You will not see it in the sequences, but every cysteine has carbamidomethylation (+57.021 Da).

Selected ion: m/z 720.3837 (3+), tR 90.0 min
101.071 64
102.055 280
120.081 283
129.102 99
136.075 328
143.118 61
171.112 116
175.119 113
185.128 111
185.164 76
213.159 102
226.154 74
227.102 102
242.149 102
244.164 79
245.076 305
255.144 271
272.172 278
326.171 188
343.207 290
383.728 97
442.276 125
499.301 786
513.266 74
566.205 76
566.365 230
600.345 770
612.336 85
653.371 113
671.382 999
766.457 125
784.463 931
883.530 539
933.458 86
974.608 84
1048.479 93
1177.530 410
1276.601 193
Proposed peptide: VAAQELTGYDEVVLATGVAPR, 99%
Modifications: none; Observed mass: 2158.129 Da
Marked peaks: 101.071 [immonium Q]; 102.055 [immonium E]; 136.075 [immonium Y]; 143.118 [a2]; 171.112 [b2]; 175.119 [y1]; 185.128 [int(LA)]; 185.164 [int(VL-CO)]; 213.159 [int(VL)]; 242.149 [b3]; 245.076 [int(DE)]; 255.144 [y2-NH3]; 272.172 [y2]; 343.207 [y3]; 383.728 [y8-H2O++]; 442.276 [y4]; 499.301 [y5]; 600.345 [y6]; 612.336 [b6]; 653.371 [y7-H2O]; 671.382 [y7]; 766.457 [y8-H2O]; 784.463 [y8]; 883.530 [y9]; 933.458 [b9]; 1048.479 [b10]; 1177.530 [b11]; 1276.601 [b12]

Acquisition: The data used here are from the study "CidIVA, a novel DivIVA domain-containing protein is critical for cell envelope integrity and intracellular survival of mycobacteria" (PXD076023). Recorded for this sample: organism: Mycobacterium smegmatis; material: cell lysate immunoprecipitate; treatment: anti-FLAG pull-down; time: 12 h growth. The peptides result from digestion with trypsin. Peptides were fragmented with HCD and the spectra were recorded on orbitrap.